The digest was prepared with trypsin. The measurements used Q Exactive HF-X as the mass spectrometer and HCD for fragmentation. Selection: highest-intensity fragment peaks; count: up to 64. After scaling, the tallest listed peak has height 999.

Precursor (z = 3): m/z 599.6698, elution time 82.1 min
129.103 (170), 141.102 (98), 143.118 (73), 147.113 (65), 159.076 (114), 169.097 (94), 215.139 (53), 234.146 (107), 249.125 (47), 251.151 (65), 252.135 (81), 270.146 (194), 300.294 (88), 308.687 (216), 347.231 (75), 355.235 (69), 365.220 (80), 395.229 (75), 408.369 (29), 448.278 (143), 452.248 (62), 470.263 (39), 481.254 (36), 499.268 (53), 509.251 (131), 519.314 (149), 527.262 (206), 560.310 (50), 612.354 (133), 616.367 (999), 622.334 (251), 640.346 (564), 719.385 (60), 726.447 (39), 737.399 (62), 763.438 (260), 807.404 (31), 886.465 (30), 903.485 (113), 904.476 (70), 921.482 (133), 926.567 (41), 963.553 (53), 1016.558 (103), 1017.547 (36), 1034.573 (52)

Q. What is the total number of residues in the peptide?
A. It contains 16 residues.

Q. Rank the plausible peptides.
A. EFLHLPPSIFPATLSK
Estimated confidence: confident, 99%

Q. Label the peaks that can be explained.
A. 616.367 (y6); 640.346 (b5); 763.438 (y7); 622.334 (b5-H2O); 308.687 (y6++); 527.262 (b4); 270.146 (PAT internal); 129.103 (y1-H2O); 519.314 (y5); 448.278 (y4); 612.354 (a5); 921.482 (b8); 509.251 (b4-H2O); 234.146 (y2); 1016.558 (b9-H2O); 141.102 (PA-CO internal); 169.097 (PA internal); 252.135 (PAT-H2O internal); 347.231 (y3); 395.229 (LPPS internal); 251.151 (LH internal); 147.113 (y1); 737.399 (b6); 719.385 (b6-H2O); 215.139 (TL internal); 499.268 (a4); 963.553 (y9); 1034.573 (b9); 249.125 (a2); 470.263 (PATLS internal)

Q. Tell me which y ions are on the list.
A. y1, y2, y3, y4, y5, y6, y7 and y9.

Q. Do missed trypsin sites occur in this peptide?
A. Count: 0.

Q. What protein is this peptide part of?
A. 40S ribosomal protein S10, putative (PF3D7_0719700, Q8IBQ5), residues 89 to 104.

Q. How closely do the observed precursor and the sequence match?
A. The calculated m/z comes out at 599.6697, for an error of +0.2 ppm.